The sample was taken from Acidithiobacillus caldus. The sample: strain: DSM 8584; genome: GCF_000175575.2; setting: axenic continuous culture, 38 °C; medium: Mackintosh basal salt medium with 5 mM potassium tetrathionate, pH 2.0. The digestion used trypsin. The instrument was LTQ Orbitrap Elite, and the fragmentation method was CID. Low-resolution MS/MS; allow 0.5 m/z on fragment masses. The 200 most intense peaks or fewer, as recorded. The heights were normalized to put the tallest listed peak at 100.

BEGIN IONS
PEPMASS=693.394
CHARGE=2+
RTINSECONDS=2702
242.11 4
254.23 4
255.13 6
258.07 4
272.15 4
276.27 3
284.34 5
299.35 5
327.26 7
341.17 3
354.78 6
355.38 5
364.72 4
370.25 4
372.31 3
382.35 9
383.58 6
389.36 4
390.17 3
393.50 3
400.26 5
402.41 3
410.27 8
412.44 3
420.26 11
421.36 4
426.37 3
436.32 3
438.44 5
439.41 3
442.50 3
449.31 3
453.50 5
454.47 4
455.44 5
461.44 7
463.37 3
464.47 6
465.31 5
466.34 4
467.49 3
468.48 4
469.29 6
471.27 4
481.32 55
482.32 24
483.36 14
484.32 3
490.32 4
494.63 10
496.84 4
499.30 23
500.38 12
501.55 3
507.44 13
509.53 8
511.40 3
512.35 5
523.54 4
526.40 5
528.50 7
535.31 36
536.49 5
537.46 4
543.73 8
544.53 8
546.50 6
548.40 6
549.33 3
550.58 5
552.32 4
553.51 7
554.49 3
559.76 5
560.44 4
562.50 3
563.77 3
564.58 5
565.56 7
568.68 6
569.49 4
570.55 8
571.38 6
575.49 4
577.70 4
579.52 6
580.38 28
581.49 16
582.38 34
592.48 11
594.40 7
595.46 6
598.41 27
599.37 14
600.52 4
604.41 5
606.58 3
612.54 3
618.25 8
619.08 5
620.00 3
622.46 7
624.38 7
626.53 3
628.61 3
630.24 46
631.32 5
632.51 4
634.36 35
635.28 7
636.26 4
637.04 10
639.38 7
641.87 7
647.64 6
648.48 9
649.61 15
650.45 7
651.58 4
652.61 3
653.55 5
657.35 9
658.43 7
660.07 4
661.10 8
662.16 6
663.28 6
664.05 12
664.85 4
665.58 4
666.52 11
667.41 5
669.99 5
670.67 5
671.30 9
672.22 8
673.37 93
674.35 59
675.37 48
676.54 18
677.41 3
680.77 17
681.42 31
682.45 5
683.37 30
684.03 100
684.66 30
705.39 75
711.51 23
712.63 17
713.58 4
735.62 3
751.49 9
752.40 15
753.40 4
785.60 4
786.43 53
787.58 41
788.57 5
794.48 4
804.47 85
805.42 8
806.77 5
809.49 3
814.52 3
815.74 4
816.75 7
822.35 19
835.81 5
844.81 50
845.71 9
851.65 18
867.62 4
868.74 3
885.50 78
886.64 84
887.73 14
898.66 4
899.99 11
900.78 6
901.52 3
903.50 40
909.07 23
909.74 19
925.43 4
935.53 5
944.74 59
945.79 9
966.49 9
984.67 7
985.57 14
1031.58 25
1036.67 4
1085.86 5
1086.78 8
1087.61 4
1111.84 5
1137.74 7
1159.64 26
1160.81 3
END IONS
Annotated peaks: y2 (276.27) | y4 (420.26) | y5 (535.31) | y6 (634.36) | y7 (705.39) | y8 (804.47) | y9 (903.50) | y10 (1031.58) | y12 (1159.64) | y12^2+ (580.38) | y13^2+ (637.04) | b5 (483.36) | b6 (582.38) | b7 (681.42) | b8 (752.40) | b9 (851.65) | b10 (966.49) | a4 (327.26) | prec-H2O^2+ (684.66) | y4 isotope (421.36) | b5 isotope (484.32) | y5 isotope (536.49) | y6 isotope (635.28) | b7 isotope (682.45) | b8 isotope (753.40) | y8 isotope (805.42) | y12 isotope (1160.81)
Peptide: LLGAQVVAVDSGTR
Match confidence: 0.99
Other candidates: none close
Formula: C59H104N18O20
Calculated mass: 1384.7674 Da
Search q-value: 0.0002
From protein: Tryptophan synthase beta chain (trpB, A0A1E7YR47)
Protein positions: 156-169
Taxon: Acidithiobacillus caldus
Order not fixed by the main ion series: G3-A4, S11-G12, T13-R14